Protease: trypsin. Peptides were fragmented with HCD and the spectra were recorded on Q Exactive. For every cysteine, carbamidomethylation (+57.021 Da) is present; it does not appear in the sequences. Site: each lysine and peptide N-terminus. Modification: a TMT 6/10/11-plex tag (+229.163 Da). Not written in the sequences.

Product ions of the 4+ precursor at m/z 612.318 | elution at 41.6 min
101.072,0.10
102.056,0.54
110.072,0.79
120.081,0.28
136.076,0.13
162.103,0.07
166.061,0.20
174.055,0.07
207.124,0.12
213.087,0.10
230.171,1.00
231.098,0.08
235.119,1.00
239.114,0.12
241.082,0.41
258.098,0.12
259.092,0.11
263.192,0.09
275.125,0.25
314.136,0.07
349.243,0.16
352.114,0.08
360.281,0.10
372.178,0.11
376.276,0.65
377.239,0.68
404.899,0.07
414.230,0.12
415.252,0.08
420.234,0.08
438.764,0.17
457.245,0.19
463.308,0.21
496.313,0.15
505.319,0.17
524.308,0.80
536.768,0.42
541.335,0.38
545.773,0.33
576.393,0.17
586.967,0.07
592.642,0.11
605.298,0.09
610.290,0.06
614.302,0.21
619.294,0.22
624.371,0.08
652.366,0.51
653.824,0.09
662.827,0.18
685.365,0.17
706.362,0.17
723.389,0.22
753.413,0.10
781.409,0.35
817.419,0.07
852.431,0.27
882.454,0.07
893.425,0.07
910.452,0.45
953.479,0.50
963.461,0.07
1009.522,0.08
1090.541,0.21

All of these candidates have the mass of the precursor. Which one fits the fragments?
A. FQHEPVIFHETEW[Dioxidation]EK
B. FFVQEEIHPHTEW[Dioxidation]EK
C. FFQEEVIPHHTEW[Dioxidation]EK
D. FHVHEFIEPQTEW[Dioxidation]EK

C, sequence FFQEEVIPHHTEW[Dioxidation]EK.

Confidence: 90%
Fragment assignments: [(101.07, "Imm-Q"), (102.06, "Imm-E"), (110.07, "Imm-H"), (120.08, "Imm-F"), (207.12, "int PH-28"), (213.09, "int TE-18"), (230.17, "tag ion"), (231.10, "int TE"), (235.12, "int PH"), (239.11, "int HT"), (241.08, "int EE-18"), (259.09, "int EE"), (275.13, "int HH"), (349.24, "a1"), (372.18, "int PHH"), (376.28, "y1"), (377.24, "b1"), (496.31, "a2"), (505.32, "y2"), (524.31, "b2"), (536.77, "y6-18(2+)"), (545.77, "y6(2+)"), (605.30, "y7-18(2+)"), (614.30, "y7(2+)"), (624.37, "a3"), (652.37, "b3"), (653.82, "y8-18(2+)"), (662.83, "y8(2+)"), (706.36, "y3-17"), (723.39, "y3"), (753.41, "a4"), (781.41, "b4"), (852.43, "y4"), (882.45, "a5"), (893.43, "b5-17"), (910.45, "b5"), (953.48, "y5"), (1009.52, "b6"), (1090.54, "y6")]